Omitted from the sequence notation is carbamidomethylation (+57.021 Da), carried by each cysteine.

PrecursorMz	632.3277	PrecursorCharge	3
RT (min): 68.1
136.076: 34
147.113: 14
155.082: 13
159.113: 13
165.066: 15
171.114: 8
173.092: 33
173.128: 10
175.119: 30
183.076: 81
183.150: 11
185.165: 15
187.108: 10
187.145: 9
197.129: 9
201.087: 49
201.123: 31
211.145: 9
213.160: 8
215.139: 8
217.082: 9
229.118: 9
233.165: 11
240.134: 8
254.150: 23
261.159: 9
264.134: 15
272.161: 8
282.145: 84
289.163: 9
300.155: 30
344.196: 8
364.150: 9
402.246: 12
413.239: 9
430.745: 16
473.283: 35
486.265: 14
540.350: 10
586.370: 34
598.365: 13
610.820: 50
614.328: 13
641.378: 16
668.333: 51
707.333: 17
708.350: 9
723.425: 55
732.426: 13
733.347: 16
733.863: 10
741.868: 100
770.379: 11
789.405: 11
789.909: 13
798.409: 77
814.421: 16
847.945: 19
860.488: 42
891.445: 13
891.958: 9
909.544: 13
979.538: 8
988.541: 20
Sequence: [+42.0106]-ASVLFDTMQHHLALNR - probable, 85%
Modifications: acetylation on the N-terminus | Elemental formula: C83H131N25O24S | Mass error: +4.9 ppm | Intensity explained: 71% | Source protein: Microtubule-associated protein 1B (MAP1B, P46821) | Measured neutral mass: 1893.961 Da
Matched peaks: y12(2+) at 741.868; b3-18 at 282.145; b2-18 at 183.076; y13(2+) at 798.409; y6 at 723.425; y11(2+) at 668.333; y10(2+) at 610.820; b2 at 201.087; y7 at 860.488; y4 at 473.283; y5 at 586.370; a2 at 173.092; b3 at 300.155; y1 at 175.119; y8 at 988.541; y14(2+) at 847.945; y12-17(2+) at 733.347; y7(2+) at 430.745; int VL-28 at 185.165; y8-17(2+) at 486.265; y13-18(2+) isotope at 789.909; int SV-28 at 159.113; y3 at 402.246; y13-18(2+) at 789.405; int LF-28 at 233.165; int SV at 187.108; int LF at 261.159; int FDT at 364.150; y2 at 289.163; int DT at 217.082; b4 at 413.239; a3 at 272.161; int VL at 213.160

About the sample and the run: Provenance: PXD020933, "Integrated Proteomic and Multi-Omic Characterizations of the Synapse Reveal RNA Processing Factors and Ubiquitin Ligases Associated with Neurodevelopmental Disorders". The study covers Homo sapiens and Mus musculus. Conditions of this sample: strain: hiPSC-derived induced neurons; material: induced neurons; time: 3 weeks; extract: postsynaptic density fraction. The proteins had been digested by trypsin. The mass spectrometer used was Q Exactive, with HCD as the fragmentation method.